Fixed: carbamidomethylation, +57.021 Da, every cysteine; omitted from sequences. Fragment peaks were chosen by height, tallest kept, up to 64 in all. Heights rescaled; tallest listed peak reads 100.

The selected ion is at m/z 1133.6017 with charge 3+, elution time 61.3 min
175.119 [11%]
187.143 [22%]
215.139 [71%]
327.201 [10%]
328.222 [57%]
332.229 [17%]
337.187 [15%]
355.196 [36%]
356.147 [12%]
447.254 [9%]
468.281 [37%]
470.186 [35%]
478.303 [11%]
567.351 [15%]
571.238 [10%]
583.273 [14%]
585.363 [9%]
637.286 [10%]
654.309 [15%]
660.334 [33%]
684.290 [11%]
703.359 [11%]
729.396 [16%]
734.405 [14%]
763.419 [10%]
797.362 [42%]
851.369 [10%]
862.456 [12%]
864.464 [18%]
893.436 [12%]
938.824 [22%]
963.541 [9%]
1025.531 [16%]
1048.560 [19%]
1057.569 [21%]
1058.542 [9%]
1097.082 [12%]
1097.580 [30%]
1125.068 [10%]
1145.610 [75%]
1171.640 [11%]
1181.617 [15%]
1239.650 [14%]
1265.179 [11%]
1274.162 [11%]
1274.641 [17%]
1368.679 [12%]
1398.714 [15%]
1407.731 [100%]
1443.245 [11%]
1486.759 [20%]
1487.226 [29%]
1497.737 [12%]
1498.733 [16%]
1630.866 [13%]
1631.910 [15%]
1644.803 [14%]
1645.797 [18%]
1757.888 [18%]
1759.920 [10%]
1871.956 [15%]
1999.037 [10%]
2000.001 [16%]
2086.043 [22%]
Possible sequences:
  TLLVSAPGLGQYISGAILFEETLYQSTVDGKK (prob. 90%)
Modified residues: none
Precursor mass error: -5.5 ppm
Explained intensity: 46%
Backbone bonds with an ion: 19 of 31
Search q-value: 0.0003
Neutral mass: 3397.783 Da
Annotated peaks: 1407.731 y26++, 215.139 b2, 328.222 b3, 355.196 internal VSAP, 187.143 a2, 2086.043 y19, 1486.759 y28++, 1645.797 y14 iso1, 1757.888 y15, 332.229 y3, 1025.531 y9, 1498.733 y13 iso1, 567.351 b6-H2O, 1181.617 y21++, 1398.714 y26-H2O++, 734.405 y7, 1644.803 y14, 1239.650 y11, 1497.737 y13, 862.456 y8, 1368.679 y12, 1274.162 y23++, 1443.245 y27++, 1999.037 y18, 447.254 y4, 585.363 b6

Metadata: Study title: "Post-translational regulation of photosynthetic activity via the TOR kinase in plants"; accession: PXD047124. The sample material stems from Nicotiana benthamiana. Recorded for this sample: material: leaf; treatment: biotin labelling; time: 2 h; extract: streptavidin enrichment of biotinylated proteins. The protein sample was treated with trypsin for digestion. Instrument: Q Exactive (fragmentation by HCD).